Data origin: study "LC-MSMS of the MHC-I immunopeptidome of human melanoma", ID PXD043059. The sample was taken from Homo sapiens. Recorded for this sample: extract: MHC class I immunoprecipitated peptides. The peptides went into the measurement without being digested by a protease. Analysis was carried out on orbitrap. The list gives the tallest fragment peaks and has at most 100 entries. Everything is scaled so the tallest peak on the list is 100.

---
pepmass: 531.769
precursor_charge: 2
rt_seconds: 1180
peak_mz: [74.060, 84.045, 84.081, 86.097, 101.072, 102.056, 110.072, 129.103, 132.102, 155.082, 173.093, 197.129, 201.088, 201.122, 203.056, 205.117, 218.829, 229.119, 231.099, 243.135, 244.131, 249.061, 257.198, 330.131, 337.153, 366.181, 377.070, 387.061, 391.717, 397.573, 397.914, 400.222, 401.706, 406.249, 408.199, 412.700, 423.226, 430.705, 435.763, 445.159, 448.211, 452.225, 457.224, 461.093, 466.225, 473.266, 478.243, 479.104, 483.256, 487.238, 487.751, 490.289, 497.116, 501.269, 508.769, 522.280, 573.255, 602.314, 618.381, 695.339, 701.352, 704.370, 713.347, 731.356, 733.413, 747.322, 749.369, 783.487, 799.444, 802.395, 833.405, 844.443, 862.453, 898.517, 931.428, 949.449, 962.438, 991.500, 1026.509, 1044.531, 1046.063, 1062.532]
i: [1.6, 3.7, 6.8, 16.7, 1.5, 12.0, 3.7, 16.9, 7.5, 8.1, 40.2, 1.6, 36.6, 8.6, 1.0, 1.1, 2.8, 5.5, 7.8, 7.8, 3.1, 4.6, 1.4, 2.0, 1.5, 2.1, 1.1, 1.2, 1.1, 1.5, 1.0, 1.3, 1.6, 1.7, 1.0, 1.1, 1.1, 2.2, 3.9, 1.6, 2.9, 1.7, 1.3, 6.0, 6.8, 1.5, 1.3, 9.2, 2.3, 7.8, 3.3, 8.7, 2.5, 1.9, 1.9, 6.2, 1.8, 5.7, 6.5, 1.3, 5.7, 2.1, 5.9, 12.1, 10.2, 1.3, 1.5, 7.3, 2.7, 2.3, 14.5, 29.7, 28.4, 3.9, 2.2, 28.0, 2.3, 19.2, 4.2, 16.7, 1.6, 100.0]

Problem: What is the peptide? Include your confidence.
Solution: AEEDKKTEI (99%)

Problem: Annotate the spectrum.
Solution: y(1) = 132.102; y(4) = 490.289; y(5) = 618.381; y(6) = 733.413; y(7) = 862.453; y(8) = 991.500; b(2) = 201.088; b(3) = 330.131; b(4) = 445.159; b(5) = 573.255; b(6) = 701.352; b(7) = 802.395; b(7)++ = 401.706; b(8)++ = 466.225; y(2)-H2O = 243.135; y(4)-NH3 = 473.266; y(7)-H2O = 844.443; b(8)-H2O++ = 457.224; a(2) = 173.093; prec = 1062.532; int(TE) = 231.099; int(DK) = 244.131; int(KK) = 257.198; int(EDKK) = 501.269; imm(T) = 74.060; imm(E-H2O) = 84.045; imm(K-NH3) = 84.081; imm(L/I) = 86.097; imm(E) = 102.056

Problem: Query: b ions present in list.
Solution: b2, b3, b4, b5, b6, b7 and b8.

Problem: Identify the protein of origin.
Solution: PHD finger protein 3 (PHF3, Q92576), residues 771 to 779.

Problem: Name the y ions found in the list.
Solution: y1, y4, y5, y6, y7 and y8.

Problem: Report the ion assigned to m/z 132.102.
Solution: Peak at m/z 132.102, assigned y(1): the last residue (I), charge 1+.